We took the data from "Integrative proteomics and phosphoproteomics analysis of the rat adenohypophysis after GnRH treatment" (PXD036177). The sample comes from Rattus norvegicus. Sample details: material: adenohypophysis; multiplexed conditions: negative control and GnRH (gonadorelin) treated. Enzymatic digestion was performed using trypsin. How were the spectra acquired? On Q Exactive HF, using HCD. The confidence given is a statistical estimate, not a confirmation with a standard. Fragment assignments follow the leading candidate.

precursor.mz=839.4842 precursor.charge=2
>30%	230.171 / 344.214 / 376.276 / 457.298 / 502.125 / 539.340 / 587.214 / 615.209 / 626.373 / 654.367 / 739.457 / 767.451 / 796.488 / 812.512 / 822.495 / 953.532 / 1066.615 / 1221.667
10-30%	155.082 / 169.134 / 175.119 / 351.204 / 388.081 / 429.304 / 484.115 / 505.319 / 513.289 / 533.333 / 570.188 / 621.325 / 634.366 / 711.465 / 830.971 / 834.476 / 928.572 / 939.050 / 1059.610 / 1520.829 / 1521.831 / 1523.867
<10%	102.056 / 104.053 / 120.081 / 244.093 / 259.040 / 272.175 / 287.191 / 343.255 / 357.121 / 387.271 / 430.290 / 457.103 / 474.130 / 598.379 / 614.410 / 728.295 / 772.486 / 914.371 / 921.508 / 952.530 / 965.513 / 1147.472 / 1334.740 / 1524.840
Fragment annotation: 102.056 immonium E; 120.081 immonium F; 175.119 y1+; 230.171 whole tag; 344.214 b1+; 387.271 y3+; 429.304 a2+; 457.298 b2+; 830.971 precursor-NH3++; 921.508 b6+; 1221.667 y10+; 1334.740 y11+
Leading candidate: [TMT6plex]-NLPYGFIQELVR (prob. 90%)
Elemental formula: C76[13C]4H125N18[15N]O20
Theoretical neutral mass: 1676.9453 Da
Bonds covered: 5 of 11
Order not fixed by the main ion series: P3-F6, I7-E9, L10-V11